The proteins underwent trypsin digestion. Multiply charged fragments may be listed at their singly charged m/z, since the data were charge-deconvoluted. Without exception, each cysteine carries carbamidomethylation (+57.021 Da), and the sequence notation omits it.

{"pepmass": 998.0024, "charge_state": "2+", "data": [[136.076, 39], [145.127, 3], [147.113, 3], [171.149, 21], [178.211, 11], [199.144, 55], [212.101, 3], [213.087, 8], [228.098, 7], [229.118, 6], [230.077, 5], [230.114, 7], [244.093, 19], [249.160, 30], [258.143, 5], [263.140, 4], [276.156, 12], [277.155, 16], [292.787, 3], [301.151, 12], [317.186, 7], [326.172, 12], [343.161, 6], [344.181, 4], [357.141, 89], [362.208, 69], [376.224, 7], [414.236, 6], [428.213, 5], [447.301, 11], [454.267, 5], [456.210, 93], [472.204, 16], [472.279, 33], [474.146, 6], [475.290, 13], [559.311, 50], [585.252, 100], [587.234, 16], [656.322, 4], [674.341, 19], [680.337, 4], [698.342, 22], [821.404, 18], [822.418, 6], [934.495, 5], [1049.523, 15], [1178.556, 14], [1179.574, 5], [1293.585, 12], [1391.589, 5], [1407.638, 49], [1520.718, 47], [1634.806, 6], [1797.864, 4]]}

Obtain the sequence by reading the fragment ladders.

Precursor neutral mass is 1993.990 Da (m/z 998.0024, charge state 2+).

y ladder from the C-terminus, baseline water + proton = 19.018:
y1 147.113: +128.095 = K
y2 276.156: +129.043 = E
y4 472.279: +196.123 = perhaps P + V (order unknown)
y5 559.311: +87.032 = S
y6 674.341: +115.030 = D
y7 821.404: +147.063 = F
y8 934.495: +113.091 = L/I
y9 1049.523: +115.028 = D
y10 1178.556: +129.033 = E
y11 1293.585: +115.029 = D
y12 1407.638: +114.053 = N
y13 1520.718: +113.080 = L/I
Whole peptide (MH+) minus the last y ion: 474.28 = an unassigned stretch

Stepping through the b ions from the N-terminus, beginning from a proton (1.007):
b2 199.144: +198.137 = perhaps V + V
b3 362.208: +163.064 = Y
b4 475.290: +113.082 = L/I

These singly charged ions give only part of the sequence: (198.137 Da)YLLNDEDLFDS(196.123 Da)EK. Read L as L or I.

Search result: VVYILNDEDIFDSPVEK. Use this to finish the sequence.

198.137 Da is VV, whose residues add up to 198.137.
196.123 Da is PV, whose residues add up to 196.121.
Total: 1993.988 Da calculated, 1993.990 Da from the precursor.

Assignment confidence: 99%
Peaks accounted for:
y1 147.113
y2 276.156
y4 472.279
y5 559.311
y6 674.341
y7 821.404
y8 934.495
y9 1049.523
y10 1178.556
y11 1293.585
y12 1407.638
y13 1520.718
b2 199.144
b3 362.208
b4 475.290
y2-H2O 258.143
y4-H2O 454.267
y6-H2O 656.322
a2 171.149
a4 447.301
DI internal 229.118
ND internal 230.077
YI-CO internal 249.160
VY internal 263.140
YI internal 277.155
PVE internal 326.172
LND internal 343.161
VYI internal 376.224
LNDE internal 472.204
NDED internal 474.146
Y immonium 136.076